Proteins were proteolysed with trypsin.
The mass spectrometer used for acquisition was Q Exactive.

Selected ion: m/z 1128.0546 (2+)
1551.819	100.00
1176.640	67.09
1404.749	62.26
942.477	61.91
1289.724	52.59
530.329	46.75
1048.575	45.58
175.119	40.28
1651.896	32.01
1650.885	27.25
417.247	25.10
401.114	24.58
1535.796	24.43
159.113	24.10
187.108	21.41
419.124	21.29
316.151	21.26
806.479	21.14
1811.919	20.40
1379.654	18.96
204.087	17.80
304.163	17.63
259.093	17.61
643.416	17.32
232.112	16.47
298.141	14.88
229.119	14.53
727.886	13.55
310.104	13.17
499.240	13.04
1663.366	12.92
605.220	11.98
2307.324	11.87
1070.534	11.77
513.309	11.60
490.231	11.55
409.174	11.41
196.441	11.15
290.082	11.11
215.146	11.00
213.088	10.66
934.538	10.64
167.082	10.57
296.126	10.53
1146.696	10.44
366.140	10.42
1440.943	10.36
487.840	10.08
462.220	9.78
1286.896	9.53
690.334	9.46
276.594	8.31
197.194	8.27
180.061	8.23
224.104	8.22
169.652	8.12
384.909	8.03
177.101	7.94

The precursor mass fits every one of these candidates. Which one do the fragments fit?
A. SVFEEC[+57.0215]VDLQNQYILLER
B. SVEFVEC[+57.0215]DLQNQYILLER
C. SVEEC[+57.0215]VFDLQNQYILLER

C, SVEEC[+57.0215]VFDLQNQYILLER. b and y ions matched to peaks: 12 for A, 13 for B and 16 for C.

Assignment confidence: 0.99
Ion assignments: 175.119 y1; 304.163 y2; 417.247 y3; 530.329 y4; 643.416 y5; 806.479 y6; 934.538 y7; 1048.575 y8; 1176.640 y9; 1289.724 y10; 1404.749 y11; 1551.819 y12; 1650.885 y13; 187.108 b2; 316.151 b3; 605.220 b5; 513.309 y4-NH3; 298.141 b3-H2O; 159.113 a2; 229.119 internal VE; 259.093 internal EE; 290.082 internal EC[+57.0215]; 401.114 internal EEC[+57.0215]-H2O; 419.124 internal EEC[+57.0215]; 1651.896 y13 13C